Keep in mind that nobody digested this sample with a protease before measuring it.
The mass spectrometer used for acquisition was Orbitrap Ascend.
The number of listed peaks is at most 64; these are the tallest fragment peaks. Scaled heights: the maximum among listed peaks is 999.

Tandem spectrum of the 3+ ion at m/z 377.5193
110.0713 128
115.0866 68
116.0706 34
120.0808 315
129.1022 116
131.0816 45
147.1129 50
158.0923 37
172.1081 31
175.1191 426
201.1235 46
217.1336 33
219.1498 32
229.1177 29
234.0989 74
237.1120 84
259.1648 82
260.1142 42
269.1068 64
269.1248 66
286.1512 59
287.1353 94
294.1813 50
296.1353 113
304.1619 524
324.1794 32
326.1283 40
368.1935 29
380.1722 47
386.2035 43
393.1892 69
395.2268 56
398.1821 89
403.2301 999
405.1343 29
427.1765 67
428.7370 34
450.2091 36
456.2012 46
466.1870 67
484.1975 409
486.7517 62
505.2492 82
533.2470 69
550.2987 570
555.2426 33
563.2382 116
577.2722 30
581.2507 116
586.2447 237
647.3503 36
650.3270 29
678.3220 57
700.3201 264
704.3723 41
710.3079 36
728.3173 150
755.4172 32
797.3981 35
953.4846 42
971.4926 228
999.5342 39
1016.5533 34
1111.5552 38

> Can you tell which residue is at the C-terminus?
Arginine [R].

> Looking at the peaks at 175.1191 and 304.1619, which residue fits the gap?
Taking the difference yields 129.0428, in agreement with glutamate (E), residue mass 129.0426.

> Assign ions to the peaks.
immonium H: 110.0713
immonium F: 120.0808
a2: 131.0816
y1-NH3: 158.0923
y1: 175.1191
internal VE-CO: 201.1235
internal VE: 229.1177
internal HM: 269.1068
y2-H2O: 286.1512
y2-NH3: 287.1353
b3: 296.1353
y2: 304.1619
y5(2+): 324.1794
internal HMG: 326.1283
y3-NH3: 386.2035
y3: 403.2301
b4: 427.1765
a5: 456.2012
b5-H2O: 466.1870
b5: 484.1975
y4: 550.2987
b6-H2O: 563.2382
b6: 581.2507
y5: 647.3503
a7: 700.3201
y6: 704.3723
b7-H2O: 710.3079
b7: 728.3173

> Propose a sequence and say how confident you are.
1) GTHMGPFVER (99%)

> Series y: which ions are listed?
y1, y2, y3, y4, y5 and y6.

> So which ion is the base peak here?
m/z 403.2301 corresponds to y3, i.e. the last 3 residues (VER), charge 1+.

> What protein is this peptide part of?
EH domain-containing protein 2 (EHD2, Q9NZN4), residues 416 to 425.

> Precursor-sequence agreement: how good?
With a calculated m/z of 377.5186, the error comes to +1.9 ppm.